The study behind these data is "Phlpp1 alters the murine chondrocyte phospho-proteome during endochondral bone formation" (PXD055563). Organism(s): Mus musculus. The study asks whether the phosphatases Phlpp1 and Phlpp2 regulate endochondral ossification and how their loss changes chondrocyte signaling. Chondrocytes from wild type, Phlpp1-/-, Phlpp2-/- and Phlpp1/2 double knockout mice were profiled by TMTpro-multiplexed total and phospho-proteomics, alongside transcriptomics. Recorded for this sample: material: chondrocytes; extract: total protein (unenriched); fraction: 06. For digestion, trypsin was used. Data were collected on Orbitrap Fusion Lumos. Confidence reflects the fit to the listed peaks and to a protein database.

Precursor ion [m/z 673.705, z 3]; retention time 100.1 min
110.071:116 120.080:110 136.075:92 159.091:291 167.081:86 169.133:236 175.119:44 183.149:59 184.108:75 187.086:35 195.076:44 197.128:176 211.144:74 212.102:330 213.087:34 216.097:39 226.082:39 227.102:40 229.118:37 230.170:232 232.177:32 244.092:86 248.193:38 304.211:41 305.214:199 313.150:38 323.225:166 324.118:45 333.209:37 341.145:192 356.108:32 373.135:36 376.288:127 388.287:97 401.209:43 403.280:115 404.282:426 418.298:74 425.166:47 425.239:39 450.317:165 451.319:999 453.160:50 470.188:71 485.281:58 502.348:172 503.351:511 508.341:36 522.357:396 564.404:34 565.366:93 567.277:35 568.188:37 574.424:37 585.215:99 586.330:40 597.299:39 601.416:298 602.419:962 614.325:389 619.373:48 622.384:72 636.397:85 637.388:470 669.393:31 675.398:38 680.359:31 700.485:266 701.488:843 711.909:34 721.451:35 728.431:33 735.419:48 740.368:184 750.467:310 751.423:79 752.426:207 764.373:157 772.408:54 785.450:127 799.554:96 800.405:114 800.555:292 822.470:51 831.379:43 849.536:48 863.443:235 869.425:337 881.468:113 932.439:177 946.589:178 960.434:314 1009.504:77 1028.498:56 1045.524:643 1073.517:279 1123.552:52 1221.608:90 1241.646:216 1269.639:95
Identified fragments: 159.091 -> imm. W, 305.214 -> cleaved tag, 425.239 -> int. PVID, 451.319 -> y1, 485.281 -> b4, 522.357 -> y2, 586.330 -> a5, 597.299 -> b5-NH3, 614.325 -> b5, 619.373 -> y3-H2O, 637.388 -> y3, 740.368 -> b12-H2O^2+, 750.467 -> y4, 772.408 -> a6, 800.405 -> b6, 849.536 -> y5, 932.439 -> a7, 946.589 -> y6, 960.434 -> b7, 1045.524 -> a8, 1073.517 -> b8, 1241.646 -> a10, 1269.639 -> b10
Possible identities:
1) RNTLEWC(cam)LPVIDAK(tmtpro) 0.99
Modified residues: carbamidomethylation on C7 and a TMTpro tag on K14
Chemical formula: C84[13C]7H148N22[15N]2O25S
Monoisotopic mass: 2018.0944 Da
Protein: Coatomer subunit delta (Arcn1, Q5XJY5)
Position in protein: 435-448
Precursor neutral mass: 2018.093 Da
Residues whose order the peaks leave open: R1-L4